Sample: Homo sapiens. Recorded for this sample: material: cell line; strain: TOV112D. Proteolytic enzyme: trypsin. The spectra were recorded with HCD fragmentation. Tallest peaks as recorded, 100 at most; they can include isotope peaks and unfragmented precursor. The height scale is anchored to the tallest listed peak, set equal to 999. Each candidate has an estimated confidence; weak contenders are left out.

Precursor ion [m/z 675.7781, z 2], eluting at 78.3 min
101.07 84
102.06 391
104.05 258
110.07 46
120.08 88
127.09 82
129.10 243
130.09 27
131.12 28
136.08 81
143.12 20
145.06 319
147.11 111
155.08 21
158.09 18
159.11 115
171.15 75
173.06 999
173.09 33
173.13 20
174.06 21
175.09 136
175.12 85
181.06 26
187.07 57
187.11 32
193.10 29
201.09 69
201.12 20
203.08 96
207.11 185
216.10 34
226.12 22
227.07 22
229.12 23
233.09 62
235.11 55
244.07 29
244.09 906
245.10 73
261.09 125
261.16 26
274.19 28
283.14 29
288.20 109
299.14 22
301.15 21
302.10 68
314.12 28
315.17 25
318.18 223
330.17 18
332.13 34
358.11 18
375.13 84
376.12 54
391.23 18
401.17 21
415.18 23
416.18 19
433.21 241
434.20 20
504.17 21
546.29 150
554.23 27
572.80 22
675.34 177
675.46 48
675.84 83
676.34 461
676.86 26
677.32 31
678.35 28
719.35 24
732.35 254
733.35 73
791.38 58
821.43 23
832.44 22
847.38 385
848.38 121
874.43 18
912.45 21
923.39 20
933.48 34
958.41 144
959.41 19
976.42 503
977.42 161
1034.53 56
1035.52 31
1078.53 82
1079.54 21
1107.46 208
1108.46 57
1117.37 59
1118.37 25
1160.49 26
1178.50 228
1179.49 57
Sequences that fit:
1) (carb)-EAMEDGEIDGNK	99%
PTMs: carbamylation on the N-terminus
Formula: C52H83N15O25S
Mass error: +0.8 ppm
Explained intensity: 70%
Cleavages seen: 10 of 11
Protein: Nucleolin (NCL, P19338)
Taxon: Homo sapiens
Measured neutral mass: 1349.542 Da
Ion assignments: 147.11 (y1), 261.16 (y2), 318.18 (y3), 433.21 (y4), 546.29 (y5), 732.35 (y7), 847.38 (y8), 976.42 (y9), 1107.46 (y10), 554.23 (y10++), 1178.50 (y11), 173.06 (b1), 244.09 (b2), 375.13 (b3), 129.10 (y1-H2O), 130.09 (y1-NH3), 301.15 (y3-NH3), 416.18 (y4-NH3), 415.18 (y8-H2O++), 958.41 (y9-H2O), 1160.49 (y11-H2O), 145.06 (a1), 216.10 (a2), 175.09 (int. AM-CO), 187.07 (int. GE), 201.12 (int. ID-CO), 203.08 (int. AM), 229.12 (int. ID), 233.09 (int. ME-CO), 261.09 (int. ME), 302.10 (int. EDG), 314.12 (int. AME-H2O), 332.13 (int. AME), 358.11 (int. MED-H2O), 376.12 (int. MED), 102.06 (imm(E)), 104.05 (imm(M)), 174.06 (b1 isotope), 245.10 (b2 isotope), 733.35 (y7 isotope), 848.38 (y8 isotope), 959.41 (y9-H2O isotope), 977.42 (y9 isotope), 1108.46 (y10 isotope)
Probable co-eluting peptide: SVQTTLQTDEVK [z=2] - 187.11 (b2), 315.17 (b3), 719.35 (y6), 832.44 (y7), 1034.53 (y9)